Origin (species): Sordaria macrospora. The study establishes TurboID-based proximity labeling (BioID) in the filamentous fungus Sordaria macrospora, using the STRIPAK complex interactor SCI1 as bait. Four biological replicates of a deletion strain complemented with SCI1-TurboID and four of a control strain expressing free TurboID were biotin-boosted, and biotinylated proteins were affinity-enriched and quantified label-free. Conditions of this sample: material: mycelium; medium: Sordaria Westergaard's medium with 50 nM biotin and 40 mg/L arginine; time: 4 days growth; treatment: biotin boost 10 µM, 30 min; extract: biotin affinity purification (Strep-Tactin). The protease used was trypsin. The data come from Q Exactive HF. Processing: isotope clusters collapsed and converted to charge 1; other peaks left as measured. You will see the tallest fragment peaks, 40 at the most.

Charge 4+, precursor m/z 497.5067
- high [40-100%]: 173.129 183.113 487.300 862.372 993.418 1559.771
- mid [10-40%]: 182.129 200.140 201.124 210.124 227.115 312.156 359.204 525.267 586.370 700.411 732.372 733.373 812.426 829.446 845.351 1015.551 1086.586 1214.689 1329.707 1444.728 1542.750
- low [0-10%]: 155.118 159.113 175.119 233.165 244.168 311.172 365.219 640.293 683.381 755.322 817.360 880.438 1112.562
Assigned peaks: 173.129 is internal-VT-CO; 183.113 is internal-VT-H2O; 200.140 is a2; 201.124 is internal-VT; 210.124 is b2-H2O; 244.168 is y2; 311.172 is b3-H2O; 312.156 is b3-NH3; 487.300 is y4; 525.267 is b5-H2O; 586.370 is y5; 640.293 is b6-H2O; 683.381 is y6-NH3; 700.411 is y6; 755.322 is b7-H2O; 812.426 is y7-NH3; 829.446 is y7; 880.438 is y16 2+; 1015.551 is y9; 1086.586 is y10; 1214.689 is y11; 1329.707 is y12; 1444.728 is y13; 1542.750 is y14-NH3; 1559.771 is y14
Best hit: QVTVDDN[+0.9840]KASVENVSRPK [confident]
Backbone bonds with an ion: 12 of 17
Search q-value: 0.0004
Organism: Sordaria macrospora
Stretches of unproven order: Q1-V2, T3-V4, S10-V11, S15-R16, P17-K18